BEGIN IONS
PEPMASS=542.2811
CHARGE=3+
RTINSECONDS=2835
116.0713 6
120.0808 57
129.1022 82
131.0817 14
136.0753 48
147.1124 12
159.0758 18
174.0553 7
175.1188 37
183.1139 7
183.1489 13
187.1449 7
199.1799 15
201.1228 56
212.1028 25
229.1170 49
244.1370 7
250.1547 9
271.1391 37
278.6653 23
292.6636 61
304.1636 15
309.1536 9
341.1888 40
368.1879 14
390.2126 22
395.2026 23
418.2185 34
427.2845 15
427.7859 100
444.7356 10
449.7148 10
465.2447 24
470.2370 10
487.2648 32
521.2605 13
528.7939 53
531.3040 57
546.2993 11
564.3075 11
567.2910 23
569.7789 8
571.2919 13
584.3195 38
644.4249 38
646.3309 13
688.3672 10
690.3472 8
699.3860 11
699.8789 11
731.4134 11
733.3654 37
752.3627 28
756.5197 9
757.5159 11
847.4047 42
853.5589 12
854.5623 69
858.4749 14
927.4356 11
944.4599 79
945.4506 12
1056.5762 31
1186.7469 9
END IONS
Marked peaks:
immonium F: 120.0808
y1: 175.1188
b3(2+): 244.1370
b4(2+): 292.6636
int(PPN): 309.1536
b5(2+): 341.1888
b2: 390.2126
y3: 418.2185
b3-NH3: 470.2370
b3: 487.2648
y9(2+): 521.2605
y4: 531.3040
b4-NH3: 567.2910
b4: 584.3195
y5: 646.3309
y6: 733.3654
y7: 847.4047
y8-NH3: 927.4356
y8: 944.4599
Peptide call: FK(gg)PPPPNSDIGWR
Conf.: 0.99
Alternatives: none
PTMs: a diglycine remnant of ubiquitin on K2
Calculated monoisotopic mass: 1623.8158 Da
Intensity explained: 38%
Bonds covered: 10 of 12
Protein: Glutamate--cysteine ligase catalytic subunit (Gclc, P97494)
Position in protein: 411-423
Organism: Mus musculus
Neutral mass: 1623.821 Da

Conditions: The analysed material came from Mus musculus. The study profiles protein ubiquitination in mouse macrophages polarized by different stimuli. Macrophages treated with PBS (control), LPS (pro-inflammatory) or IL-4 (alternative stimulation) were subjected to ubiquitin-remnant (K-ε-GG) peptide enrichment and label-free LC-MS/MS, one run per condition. The sample: material: macrophages; treatment: vehicle (PBS); extract: K-ε-GG ubiquitin remnant peptide enrichment. The sample was digested using trypsin. Precursors were fragmented using HCD; instrument: Q Exactive.